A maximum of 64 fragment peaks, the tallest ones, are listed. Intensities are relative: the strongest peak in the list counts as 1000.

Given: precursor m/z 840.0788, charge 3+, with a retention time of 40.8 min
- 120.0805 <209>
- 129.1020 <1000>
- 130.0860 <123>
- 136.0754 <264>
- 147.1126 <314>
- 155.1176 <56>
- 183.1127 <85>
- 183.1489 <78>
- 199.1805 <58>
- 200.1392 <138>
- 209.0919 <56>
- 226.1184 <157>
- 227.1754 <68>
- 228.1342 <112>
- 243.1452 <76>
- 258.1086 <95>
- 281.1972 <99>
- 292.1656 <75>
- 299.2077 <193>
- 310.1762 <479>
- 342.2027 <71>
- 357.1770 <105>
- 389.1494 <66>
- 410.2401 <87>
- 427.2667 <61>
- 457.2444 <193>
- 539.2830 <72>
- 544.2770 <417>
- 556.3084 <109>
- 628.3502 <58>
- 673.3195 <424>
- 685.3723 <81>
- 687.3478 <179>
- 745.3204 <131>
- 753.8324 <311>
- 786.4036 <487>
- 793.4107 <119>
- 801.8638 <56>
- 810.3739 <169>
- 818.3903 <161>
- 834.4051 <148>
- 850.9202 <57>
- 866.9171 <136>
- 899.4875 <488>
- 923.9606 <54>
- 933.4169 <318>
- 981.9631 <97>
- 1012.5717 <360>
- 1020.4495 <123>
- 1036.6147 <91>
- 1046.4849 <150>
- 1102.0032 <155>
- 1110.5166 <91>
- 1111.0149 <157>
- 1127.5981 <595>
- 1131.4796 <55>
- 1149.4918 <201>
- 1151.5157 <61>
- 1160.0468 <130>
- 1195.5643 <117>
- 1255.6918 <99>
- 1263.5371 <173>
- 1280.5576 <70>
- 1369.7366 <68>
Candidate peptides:
  KAVQEMMDSENKDLLIESFYK (prob. 99%)
Mods: none
Elemental formula: C110H176N26O37S2
Error: +0.6 ppm
Explained intensity: 94%
Cleavages seen: 20 of 20
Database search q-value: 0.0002
Interpreted peaks: 147.1126: y1+ +K, 310.1762: y2+ +Y, 457.2444: y3+ +F, 544.2770: y4+ +S, 673.3195: y5+ +E, 786.4036: y6+ +I, 899.4875: y7+ +L, 1012.5717: y8+ +L, 1127.5981: y9+ +D, 1255.6918: y10+ +K, 628.3502: y10++, 1369.7366: y11+ +N, 685.3723: y11++, 793.4107: y13++ +SE, 850.9202: y14++ +D, 981.9631: y16++ +MM, 1046.4849: y17++ +E, 1110.5166: y18++ +Q, 1160.0468: y19++ +V, 1195.5643: y20++ +A, 200.1392: b2+ +KA, 299.2077: b3+ +V, 427.2667: b4+ +Q, 556.3084: b5+ +E, 687.3478: b6+ +M, 818.3903: b7+ +M, 933.4169: b8+ +D, 1020.4495: b9+ +S, 1149.4918: b10+ +E, 1263.5371: b11+ +N, 753.8324: b13++ +KD, 810.3739: b14++ +L, 866.9171: b15++ +L, 129.1020: y1-H2O+, 130.0860: y1-NH3+, 292.1656: y2-H2O+, 1102.0032: y18-NH3++, 183.1127: b2-NH3+, 281.1972: b3-H2O+, 410.2401: b4-NH3+, 539.2830: b5-NH3+, 1131.4796: b10-H2O+, 745.3204: b13-NH3++, 801.8638: b14-NH3++, 834.4051: prec-NH3+++, 199.1805: int LL-CO, 227.1754: int LL, 228.1342: int VQ, 243.1452: int NK, 258.1086: int QE, 342.2027: int DLL, 357.1770: int VQE, 389.1494: int QEM, 120.0805: imm(F), 136.0754: imm(Y), 1111.0149: y18++ iso1

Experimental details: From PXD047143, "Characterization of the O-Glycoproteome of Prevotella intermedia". The sample material stems from Prevotella intermedia ATCC 25611 = DSM 20706. Recorded for this sample: strain: ATCC 25611. enzyme=trypsin. The peptide ions were fragmented by HCD; the mass spectrometer was Orbitrap Fusion Lumos.